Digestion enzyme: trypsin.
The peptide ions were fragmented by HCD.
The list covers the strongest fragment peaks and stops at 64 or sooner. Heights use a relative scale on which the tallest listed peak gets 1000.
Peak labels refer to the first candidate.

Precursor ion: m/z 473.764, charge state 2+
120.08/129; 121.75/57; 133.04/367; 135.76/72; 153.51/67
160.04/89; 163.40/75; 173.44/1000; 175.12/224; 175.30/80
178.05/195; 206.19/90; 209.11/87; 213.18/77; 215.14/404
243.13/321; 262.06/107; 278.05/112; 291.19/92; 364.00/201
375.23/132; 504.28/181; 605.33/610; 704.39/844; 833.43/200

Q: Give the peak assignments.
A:
y1 +R: 175.12
y3 +LS: 375.23
y4 +E: 504.28
y5 +T: 605.33
y6 +V: 704.39
y7 +E: 833.43
b2 +LE: 243.13
a2: 215.14

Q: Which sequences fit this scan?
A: LEVTELSR, secure, 99%

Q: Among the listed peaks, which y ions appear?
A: y1, y3, y4, y5, y6 and y7.

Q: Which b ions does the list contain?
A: b2.

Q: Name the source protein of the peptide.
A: Basal body-orientation factor 1 (Bbof1, Q3V079), residues 49 to 56.